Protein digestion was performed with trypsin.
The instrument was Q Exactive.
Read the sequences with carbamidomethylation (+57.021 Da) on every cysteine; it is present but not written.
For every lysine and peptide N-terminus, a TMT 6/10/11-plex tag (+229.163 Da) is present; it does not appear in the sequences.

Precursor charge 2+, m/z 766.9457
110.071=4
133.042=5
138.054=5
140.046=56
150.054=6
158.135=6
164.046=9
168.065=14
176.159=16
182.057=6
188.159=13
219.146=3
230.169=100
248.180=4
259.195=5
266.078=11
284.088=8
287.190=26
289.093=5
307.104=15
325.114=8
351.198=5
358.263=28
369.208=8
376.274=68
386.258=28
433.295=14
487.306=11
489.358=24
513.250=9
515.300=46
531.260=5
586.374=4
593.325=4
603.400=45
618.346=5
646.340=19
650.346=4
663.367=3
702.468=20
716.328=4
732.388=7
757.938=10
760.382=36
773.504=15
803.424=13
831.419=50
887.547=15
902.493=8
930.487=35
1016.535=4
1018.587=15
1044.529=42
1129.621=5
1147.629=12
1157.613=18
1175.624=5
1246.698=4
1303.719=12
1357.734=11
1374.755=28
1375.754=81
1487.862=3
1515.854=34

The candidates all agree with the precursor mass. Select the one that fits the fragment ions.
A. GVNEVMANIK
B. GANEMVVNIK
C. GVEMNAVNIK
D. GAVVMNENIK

The answer is GVEMNAVNIK, option C. The matched b and y ions number 10 for A, 10 for B, 18 for C and 8 for D.

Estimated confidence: 99%
Peak assignments:
- whole tag, 230.17
- a1, 259.20
- b1, 287.19
- a2, 358.26
- y1, 376.27
- b2, 386.26
- a3, 487.31
- y2, 489.36
- b3, 515.30
- y3-NH3, 586.37
- y3, 603.40
- a4, 618.35
- b4, 646.34
- y4, 702.47
- a5, 732.39
- precursor-H2O^2+, 757.94
- b5, 760.38
- y5, 773.50
- a6, 803.42
- b6, 831.42
- y6, 887.55
- a7, 902.49
- b7, 930.49
- a8, 1016.54
- y7, 1018.59
- b8, 1044.53
- y8-H2O, 1129.62
- y8, 1147.63
- b9, 1157.61
- y9, 1246.70